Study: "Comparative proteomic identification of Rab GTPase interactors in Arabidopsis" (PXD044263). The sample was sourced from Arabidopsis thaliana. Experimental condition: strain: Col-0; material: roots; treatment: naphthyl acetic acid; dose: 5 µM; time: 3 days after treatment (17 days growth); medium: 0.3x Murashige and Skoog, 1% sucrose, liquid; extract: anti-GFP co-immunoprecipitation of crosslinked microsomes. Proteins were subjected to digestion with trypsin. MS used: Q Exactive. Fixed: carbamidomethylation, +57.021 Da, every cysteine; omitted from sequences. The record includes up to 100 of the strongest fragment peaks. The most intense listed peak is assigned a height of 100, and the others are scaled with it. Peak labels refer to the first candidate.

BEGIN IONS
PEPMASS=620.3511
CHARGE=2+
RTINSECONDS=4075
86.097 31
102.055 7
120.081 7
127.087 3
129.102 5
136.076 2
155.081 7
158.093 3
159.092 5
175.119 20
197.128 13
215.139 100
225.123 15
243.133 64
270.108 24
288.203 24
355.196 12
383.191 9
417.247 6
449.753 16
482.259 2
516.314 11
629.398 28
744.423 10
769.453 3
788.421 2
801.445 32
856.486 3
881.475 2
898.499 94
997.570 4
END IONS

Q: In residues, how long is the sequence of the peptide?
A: The peptide is 11 residues long.

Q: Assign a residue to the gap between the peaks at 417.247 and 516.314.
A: The gap is 99.067, which matches valine (V), residue mass 99.068.

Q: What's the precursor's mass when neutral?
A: M = (m/z − 1.00728) × 2 = 1238.688 Da.

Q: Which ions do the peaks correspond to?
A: {"175.119": "y1", "288.203": "y2", "417.247": "y3", "516.314": "y4", "629.398": "y5", "744.423": "y6", "801.445": "y7", "898.499": "y8", "449.753": "y8^2+", "997.570": "y9", "243.133": "b2", "158.093": "y1-NH3", "881.475": "y8-NH3", "225.123": "b2-H2O", "102.055": "a1", "215.139": "a2", "127.087": "internal-PG-CO", "155.081": "internal-PG", "197.128": "internal-VP", "270.108": "internal-PGD", "383.191": "internal-PGDI", "482.259": "internal-PGDIV", "86.097": "imm L/I"}

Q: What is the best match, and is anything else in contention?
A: ELVPGDIVELR - 99%

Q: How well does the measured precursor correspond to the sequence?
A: The error is +0.5 ppm relative to the theoretical m/z of 620.3508.

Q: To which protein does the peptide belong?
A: Calcium-transporting ATPase 1, endoplasmic reticulum-type (ECA1, P92939), residues 168 to 178; it is shared, with other genes numbering 6.

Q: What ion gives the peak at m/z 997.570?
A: The ion y9 gives the peak at m/z 997.570; it corresponds to the last 9 residues (VPGDIVELR), charge 1+.

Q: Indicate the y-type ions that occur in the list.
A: y1, y2, y3, y4, y5, y6, y7, y8 and y9.